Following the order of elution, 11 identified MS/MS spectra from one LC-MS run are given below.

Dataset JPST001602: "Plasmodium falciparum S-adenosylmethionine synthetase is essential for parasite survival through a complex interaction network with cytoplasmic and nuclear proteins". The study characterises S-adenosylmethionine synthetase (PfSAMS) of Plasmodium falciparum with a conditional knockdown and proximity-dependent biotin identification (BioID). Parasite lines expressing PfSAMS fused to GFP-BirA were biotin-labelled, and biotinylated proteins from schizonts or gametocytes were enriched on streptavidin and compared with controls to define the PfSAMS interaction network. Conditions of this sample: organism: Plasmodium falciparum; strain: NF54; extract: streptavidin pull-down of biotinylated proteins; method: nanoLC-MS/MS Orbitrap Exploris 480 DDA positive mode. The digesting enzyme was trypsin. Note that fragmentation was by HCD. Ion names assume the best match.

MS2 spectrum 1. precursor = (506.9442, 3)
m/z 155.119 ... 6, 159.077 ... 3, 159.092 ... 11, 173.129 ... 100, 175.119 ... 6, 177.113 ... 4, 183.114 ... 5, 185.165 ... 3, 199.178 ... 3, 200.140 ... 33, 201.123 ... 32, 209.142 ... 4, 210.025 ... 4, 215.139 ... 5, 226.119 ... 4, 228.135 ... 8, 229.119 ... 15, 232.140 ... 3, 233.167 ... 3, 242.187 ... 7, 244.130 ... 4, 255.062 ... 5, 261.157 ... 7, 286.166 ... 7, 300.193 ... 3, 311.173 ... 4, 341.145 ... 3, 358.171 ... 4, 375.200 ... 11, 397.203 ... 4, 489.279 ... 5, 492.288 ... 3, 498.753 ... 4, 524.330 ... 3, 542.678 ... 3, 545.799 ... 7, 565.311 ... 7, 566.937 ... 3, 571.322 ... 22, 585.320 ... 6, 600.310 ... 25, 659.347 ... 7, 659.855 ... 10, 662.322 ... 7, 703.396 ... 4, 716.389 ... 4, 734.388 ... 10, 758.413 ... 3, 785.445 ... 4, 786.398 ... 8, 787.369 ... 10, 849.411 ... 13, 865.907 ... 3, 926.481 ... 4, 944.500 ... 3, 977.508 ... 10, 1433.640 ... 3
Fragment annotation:
m/z 173.129: a2
m/z 183.114: b2-H2O
m/z 201.123: b2
m/z 229.119: internal VE
m/z 242.187: internal IK
m/z 244.130: y2-NH3
m/z 261.157: y2
m/z 286.166: y5++
m/z 300.193: b3
m/z 311.173: internal PVN
m/z 358.171: y3-NH3
m/z 375.200: y3
m/z 545.799: y9++
m/z 571.322: y5
m/z 659.855: y11++
m/z 716.389: y12++
m/z 734.388: y6
m/z 785.445: b7
m/z 849.411: y7
m/z 977.508: y8
Peptide matches:
1) SLVEIKDYPVNNK, probability 99%
Modifications: none
Molecular formula: C68H111N17O22
Monoisotopic mass: 1517.8090 Da
Residues the ladder does not order: P9-V10, N12-K13

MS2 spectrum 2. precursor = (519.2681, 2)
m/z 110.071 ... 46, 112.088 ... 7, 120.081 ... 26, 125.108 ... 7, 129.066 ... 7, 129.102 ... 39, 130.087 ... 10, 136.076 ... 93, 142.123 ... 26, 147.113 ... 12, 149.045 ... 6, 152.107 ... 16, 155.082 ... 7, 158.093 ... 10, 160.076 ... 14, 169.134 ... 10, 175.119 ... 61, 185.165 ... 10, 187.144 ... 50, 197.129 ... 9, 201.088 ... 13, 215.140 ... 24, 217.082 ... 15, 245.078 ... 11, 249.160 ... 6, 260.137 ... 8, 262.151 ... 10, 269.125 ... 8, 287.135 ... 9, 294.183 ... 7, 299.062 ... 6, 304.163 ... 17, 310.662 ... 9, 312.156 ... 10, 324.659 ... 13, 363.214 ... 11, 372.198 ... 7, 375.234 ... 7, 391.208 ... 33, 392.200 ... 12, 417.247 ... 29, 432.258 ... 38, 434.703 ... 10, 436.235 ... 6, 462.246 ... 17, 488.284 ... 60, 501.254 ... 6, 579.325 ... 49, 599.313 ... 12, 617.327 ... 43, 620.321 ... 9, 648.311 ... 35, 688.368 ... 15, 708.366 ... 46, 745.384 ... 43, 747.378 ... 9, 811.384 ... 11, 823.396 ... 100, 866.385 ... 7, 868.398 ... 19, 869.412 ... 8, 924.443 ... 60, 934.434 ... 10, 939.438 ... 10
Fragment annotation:
m/z 112.088: imm(R-NH3)
m/z 120.081: imm(F)
m/z 158.093: y1-NH3
m/z 175.119: y1
m/z 187.144: a2
m/z 197.129: b2-H2O
m/z 215.140: b2
m/z 262.151: y2
m/z 312.156: b3-H2O
m/z 375.234: y3
m/z 432.258: y4
m/z 579.325: y5
m/z 708.366: y6
m/z 823.396: y7
m/z 924.443: y8
Peptide matches:
1) LTDEFGISR, probability 99%
Modifications: none
Molecular formula: C45H72N12O16
Monoisotopic mass: 1036.5189 Da
Residues the ladder does not order: none

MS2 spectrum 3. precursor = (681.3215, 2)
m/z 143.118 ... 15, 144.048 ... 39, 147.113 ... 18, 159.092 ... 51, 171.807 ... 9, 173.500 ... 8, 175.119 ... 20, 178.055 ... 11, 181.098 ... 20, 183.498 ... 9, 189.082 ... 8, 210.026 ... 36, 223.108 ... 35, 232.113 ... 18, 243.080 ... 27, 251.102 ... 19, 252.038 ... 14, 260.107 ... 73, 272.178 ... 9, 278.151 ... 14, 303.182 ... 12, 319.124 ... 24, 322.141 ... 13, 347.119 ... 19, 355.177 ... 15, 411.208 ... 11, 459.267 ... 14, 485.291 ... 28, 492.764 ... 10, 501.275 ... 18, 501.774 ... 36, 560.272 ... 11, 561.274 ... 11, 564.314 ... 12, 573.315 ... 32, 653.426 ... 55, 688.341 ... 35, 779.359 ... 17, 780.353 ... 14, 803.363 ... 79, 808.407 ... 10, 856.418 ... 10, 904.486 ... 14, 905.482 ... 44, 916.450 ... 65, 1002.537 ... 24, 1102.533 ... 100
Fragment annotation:
m/z 159.092: imm(W)
m/z 175.119: y1
m/z 232.113: a2
m/z 260.107: b2
m/z 303.182: y2
m/z 319.124: internal C(+57.02)W-CO
m/z 347.119: internal C(+57.02)W
m/z 459.267: y4
m/z 573.315: y5
m/z 688.341: y6
m/z 803.363: y7
m/z 916.450: y8
m/z 1102.533: y9
Peptide matches:
1) VC(+57.02)WLDDNGVQR, probability 99%
Modifications: carbamidomethylation on C2
Molecular formula: C57H88N18O19S
Monoisotopic mass: 1360.6194 Da
Residues the ladder does not order: V1-C2, G8-V9

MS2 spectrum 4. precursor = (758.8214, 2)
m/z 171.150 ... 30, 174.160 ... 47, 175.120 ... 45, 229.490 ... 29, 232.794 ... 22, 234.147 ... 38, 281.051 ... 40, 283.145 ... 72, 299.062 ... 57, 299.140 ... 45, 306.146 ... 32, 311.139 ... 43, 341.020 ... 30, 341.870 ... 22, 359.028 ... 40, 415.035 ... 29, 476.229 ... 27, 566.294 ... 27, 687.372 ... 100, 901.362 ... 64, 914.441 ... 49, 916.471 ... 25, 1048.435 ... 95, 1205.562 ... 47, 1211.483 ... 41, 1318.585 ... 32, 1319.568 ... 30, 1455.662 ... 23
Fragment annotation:
m/z 234.147: y2
m/z 306.146: b3
m/z 901.362: y7
m/z 1048.435: y8
m/z 1211.483: y9
Peptide matches:
1) AAYYFEMDEYSK, probability 90%
Modifications: none
Molecular formula: C70H93N13O23S
Monoisotopic mass: 1515.6228 Da
Residues the ladder does not order: A1-Y3, E6-Y10, S11-K12

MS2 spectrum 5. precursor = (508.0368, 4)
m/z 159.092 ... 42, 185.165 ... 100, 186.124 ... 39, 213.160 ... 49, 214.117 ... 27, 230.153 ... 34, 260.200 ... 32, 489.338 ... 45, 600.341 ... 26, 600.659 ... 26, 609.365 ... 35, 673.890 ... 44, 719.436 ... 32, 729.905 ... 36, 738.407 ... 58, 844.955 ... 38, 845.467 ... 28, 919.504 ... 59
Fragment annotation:
m/z 185.165: a2
m/z 186.124: internal NV-CO
m/z 213.160: b2
m/z 214.117: internal NV
m/z 230.153: internal TK
m/z 489.338: y4
m/z 609.365: y11++
m/z 673.890: y12++
m/z 719.436: y6
m/z 738.407: y13++
m/z 844.955: y15++
m/z 919.504: y8
Peptide matches:
1) VLQNVEEGLKEATELTKK, probability 90%
Modifications: none
Molecular formula: C88H153N23O31
Monoisotopic mass: 2028.1103 Da
Residues the ladder does not order: V1-L2, N4-V5, G8-K10, E11-A12, T13-E14, L15-K18

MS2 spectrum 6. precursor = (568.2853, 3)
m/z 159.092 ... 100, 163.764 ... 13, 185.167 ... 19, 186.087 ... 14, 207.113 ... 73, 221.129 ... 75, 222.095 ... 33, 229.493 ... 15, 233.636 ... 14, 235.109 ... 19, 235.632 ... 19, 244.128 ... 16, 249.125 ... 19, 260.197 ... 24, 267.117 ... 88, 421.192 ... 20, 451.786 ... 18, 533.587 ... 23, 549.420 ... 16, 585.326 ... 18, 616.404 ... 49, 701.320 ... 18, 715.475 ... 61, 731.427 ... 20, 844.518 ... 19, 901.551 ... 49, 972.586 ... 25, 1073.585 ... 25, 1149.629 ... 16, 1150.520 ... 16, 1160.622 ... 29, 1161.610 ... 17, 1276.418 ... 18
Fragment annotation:
m/z 260.197: y2
m/z 267.117: a2
m/z 616.404: y5
m/z 731.427: y6
m/z 844.518: y7
m/z 1073.585: y9
m/z 1160.622: y10
Peptide matches:
1) MYTFSDNIDDKILK, probability 90%
Modifications: none
Molecular formula: C76H119N17O25S
Monoisotopic mass: 1701.8284 Da
Residues the ladder does not order: M1-F4, D6-N7, D10-I12, L13-K14

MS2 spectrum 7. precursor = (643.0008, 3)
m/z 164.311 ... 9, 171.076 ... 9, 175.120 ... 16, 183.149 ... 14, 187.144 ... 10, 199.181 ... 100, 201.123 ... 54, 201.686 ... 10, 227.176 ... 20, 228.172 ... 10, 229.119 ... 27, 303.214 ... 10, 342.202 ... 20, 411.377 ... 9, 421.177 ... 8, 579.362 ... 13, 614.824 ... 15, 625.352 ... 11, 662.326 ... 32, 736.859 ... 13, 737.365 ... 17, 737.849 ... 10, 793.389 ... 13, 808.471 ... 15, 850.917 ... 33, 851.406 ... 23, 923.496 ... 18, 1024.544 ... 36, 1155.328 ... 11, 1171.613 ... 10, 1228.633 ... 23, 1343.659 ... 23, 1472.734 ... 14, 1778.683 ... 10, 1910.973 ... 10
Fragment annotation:
m/z 199.181: a2
m/z 201.123: internal ID-CO
m/z 227.176: b2
m/z 229.119: internal ID
m/z 303.214: y2
m/z 342.202: b3
m/z 579.362: y4
m/z 614.824: y10++
m/z 736.859: y12++
m/z 737.365: y12++ 13C
m/z 793.389: y13++
m/z 808.471: y6
m/z 850.917: y14++
m/z 923.496: y7
m/z 1024.544: y8
m/z 1171.613: y9
m/z 1228.633: y10
m/z 1343.659: y11
Peptide matches:
1) LIDLEDGFTDTQYIRK, probability 99%
Modifications: none
Molecular formula: C86H135N21O29
Monoisotopic mass: 1925.9735 Da
Residues the ladder does not order: T11-Q12, Y13-I14, R15-K16

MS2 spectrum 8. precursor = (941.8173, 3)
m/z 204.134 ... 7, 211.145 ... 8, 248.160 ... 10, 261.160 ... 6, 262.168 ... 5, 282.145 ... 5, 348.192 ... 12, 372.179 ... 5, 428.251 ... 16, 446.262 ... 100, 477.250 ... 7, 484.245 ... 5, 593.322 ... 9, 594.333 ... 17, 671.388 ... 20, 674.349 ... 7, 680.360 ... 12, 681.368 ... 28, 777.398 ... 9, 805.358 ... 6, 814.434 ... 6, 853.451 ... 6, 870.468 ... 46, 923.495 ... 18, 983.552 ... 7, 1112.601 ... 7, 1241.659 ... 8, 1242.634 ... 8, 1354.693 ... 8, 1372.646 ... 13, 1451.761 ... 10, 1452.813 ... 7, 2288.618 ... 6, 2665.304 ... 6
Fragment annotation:
m/z 204.134: y2
m/z 372.179: internal LEE
m/z 674.349: y6
m/z 853.451: y8-NH3
m/z 870.468: y8
m/z 983.552: y9
m/z 1112.601: y10
m/z 1241.659: y11
m/z 1372.646: b12
m/z 1451.761: y13
Peptide matches:
1) NVKEQESVLEESPIEELPVENNIGK, probability 90%
Modifications: none
Molecular formula: C121H199N31O46
Monoisotopic mass: 2822.4185 Da
Residues the ladder does not order: N1-S12, P13-I14, P18-V19, E20-I23, G24-K25

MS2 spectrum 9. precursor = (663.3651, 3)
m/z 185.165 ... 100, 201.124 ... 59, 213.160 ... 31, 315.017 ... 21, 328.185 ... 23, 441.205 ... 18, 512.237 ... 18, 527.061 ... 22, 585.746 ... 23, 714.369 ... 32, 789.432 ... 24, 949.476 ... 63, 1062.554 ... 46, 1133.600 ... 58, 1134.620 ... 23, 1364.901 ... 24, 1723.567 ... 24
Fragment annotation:
m/z 185.165: a2
m/z 213.160: b2
m/z 328.185: b3
m/z 789.432: y7
m/z 949.476: y8
m/z 1062.554: y9
m/z 1133.600: y10
Peptide matches:
1) VLDIETALALC(+57.02)DATLNKK, probability 90%
Modifications: carbamidomethylation on C11
Molecular formula: C86H150N22O29S
Monoisotopic mass: 1987.0660 Da
Residues the ladder does not order: V1-L2, I4-L8, D12-K18

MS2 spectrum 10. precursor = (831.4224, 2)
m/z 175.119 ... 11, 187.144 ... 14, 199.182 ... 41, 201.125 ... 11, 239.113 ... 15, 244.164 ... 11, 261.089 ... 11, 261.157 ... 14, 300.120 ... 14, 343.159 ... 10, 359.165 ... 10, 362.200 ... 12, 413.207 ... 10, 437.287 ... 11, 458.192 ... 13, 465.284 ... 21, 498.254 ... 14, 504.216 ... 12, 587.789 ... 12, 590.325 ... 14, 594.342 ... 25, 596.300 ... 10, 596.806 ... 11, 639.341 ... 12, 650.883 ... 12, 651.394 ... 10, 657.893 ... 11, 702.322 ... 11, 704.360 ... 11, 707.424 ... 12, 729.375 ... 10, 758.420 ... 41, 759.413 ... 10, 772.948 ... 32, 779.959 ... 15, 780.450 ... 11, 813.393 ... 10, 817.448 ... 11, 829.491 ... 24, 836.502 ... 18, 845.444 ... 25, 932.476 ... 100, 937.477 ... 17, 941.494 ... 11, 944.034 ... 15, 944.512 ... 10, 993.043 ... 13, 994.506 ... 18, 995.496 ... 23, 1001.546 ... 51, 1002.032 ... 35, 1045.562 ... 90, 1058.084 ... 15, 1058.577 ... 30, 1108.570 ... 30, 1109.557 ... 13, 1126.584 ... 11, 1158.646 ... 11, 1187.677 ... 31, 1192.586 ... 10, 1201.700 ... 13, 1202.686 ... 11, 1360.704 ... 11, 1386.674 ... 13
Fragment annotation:
m/z 261.157: y2
m/z 300.120: internal PSD
m/z 362.200: y3
m/z 413.207: internal PSDL
m/z 458.192: internal DIND
m/z 504.216: b5
m/z 590.325: y5
m/z 704.360: y6
m/z 729.375: y13++
m/z 817.448: y7
m/z 932.476: y8
m/z 1045.562: y9
m/z 1158.646: y10
m/z 1360.704: y12
Peptide matches:
1) FGPSDLIDINDLTNK, probability 99%
Modifications: none
Molecular formula: C73H116N18O26
Monoisotopic mass: 1660.8308 Da
Residues the ladder does not order: F1-G2, S4-D5, D11-L12, N14-K15

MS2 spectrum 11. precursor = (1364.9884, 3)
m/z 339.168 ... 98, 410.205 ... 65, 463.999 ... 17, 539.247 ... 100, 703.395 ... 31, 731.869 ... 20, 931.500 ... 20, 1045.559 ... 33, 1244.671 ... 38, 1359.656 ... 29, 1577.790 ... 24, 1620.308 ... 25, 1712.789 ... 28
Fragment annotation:
m/z 339.168: b3
m/z 410.205: b4
m/z 539.247: b5
m/z 703.395: y6
m/z 931.500: y8
m/z 1045.559: y9
m/z 1244.671: y11
m/z 1577.790: y14
Peptide matches:
1) (-17.03)-QVQAEMGQIDSDKDGFISLNELNDAFAQNLDAKEVEK, probability 90%
Modifications: cyclisation to pyroglutamate on the N-terminus
Molecular formula: C175H274N46O65S
Monoisotopic mass: 4091.9270 Da
Residues the ladder does not order: Q1-Q3, M6-N23, D24-F26, A27-Q28, L30-D31, A32-K37